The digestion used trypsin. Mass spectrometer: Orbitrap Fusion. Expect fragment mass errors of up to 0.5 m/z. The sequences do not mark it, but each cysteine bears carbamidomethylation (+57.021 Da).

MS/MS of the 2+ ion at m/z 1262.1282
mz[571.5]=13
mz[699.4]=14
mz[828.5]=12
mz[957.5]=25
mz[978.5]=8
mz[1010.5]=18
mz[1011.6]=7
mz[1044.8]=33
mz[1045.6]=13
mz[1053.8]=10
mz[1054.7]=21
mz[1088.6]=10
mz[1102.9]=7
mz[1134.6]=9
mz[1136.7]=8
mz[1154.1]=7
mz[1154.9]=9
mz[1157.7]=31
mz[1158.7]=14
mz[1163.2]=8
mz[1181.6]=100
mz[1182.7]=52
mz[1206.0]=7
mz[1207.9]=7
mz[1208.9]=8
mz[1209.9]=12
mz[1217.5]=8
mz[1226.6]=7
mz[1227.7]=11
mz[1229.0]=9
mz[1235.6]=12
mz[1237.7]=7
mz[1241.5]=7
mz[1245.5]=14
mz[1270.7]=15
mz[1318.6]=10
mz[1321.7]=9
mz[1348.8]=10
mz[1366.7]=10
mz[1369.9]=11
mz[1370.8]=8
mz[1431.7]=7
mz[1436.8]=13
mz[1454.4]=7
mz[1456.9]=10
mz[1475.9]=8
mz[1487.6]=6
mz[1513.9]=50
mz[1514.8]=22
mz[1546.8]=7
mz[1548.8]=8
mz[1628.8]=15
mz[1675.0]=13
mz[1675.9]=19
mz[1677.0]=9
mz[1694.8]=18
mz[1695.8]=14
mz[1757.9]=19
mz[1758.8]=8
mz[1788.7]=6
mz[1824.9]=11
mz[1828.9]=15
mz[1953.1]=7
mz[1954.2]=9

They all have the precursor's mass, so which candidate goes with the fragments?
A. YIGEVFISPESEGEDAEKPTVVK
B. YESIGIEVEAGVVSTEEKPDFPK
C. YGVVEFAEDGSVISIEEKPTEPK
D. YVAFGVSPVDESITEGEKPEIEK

C fits best. Looking at matched b and y ions, we get 0 for A, 0 for B, 19 for C and 0 for D.

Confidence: 0.99
Annotated peaks: 571.5 y(5) | 699.4 y(6) | 828.5 y(7) | 957.5 y(8) | 1157.7 y(10) | 1270.7 y(11) | 1369.9 y(12) | 1456.9 y(13) | 1513.9 y(14) | 1628.8 y(15) | 1757.9 y(16) | 1828.9 y(17) | 1010.5 b(9) | 1366.7 b(13) | 1695.8 b(16) | 1824.9 b(17) | 1953.1 b(18) | 1235.6 b(12)-H2O | 1348.8 b(13)-H2O | 1548.8 b(15)-H2O | 1011.6 b(9) 13C | 1158.7 y(10) 13C | 1370.8 y(12) 13C | 1514.8 y(14) 13C | 1758.8 y(16) 13C | 1954.2 b(18) 13C